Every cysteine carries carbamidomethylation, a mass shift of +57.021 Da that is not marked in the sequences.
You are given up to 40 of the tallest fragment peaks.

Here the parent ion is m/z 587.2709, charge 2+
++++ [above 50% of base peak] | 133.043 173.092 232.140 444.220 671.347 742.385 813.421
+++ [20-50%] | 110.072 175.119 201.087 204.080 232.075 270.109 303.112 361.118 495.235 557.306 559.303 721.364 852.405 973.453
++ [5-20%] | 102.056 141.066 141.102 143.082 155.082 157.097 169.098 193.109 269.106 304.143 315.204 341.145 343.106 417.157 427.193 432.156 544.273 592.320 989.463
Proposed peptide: AECAANLPDGR, very high, 99%
PTMs: only the fixed ones
Precursor error: +2.4 ppm
Intensity explained: 74%
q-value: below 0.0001
Source protein: Glutathionylspermidine synthase pre-ATP-grasp-like domain-containing protein (FRAAL4656, Q0RGT8)
Protein positions: 186-196
Protein's organism: Frankia alni
Order not shown by the fragments: A1-E2, P8-D9
Peak annotations: 232.140 -> y2, 444.220 -> y4, 742.385 -> y7, 133.043 -> imm(C(cam)), 813.421 -> y8, 671.347 -> y6, 173.092 -> a2, 201.087 -> b2, 973.453 -> y9, 361.118 -> b3, 557.306 -> y5, 175.119 -> y1, 232.075 -> int. CA, 204.080 -> int. CA-CO, 270.109 -> int. PDG, 303.112 -> int. CAA, 427.193 -> y4-NH3, 343.106 -> b3-H2O, 102.056 -> imm(E), 432.156 -> b4, 417.157 -> int. CAAN, 143.082 -> int. AA
Likely also present: SPHMEAFQAR (2+, m/z 587.28): 592.320 -> y5, 721.364 -> y6, 852.405 -> y7, 989.463 -> y8

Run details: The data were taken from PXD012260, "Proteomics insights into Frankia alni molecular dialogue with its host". Species: Frankia alni ACN14a. Conditions of this sample: strain: ACN14a. The digesting enzyme was trypsin. MS instrument: Q Exactive.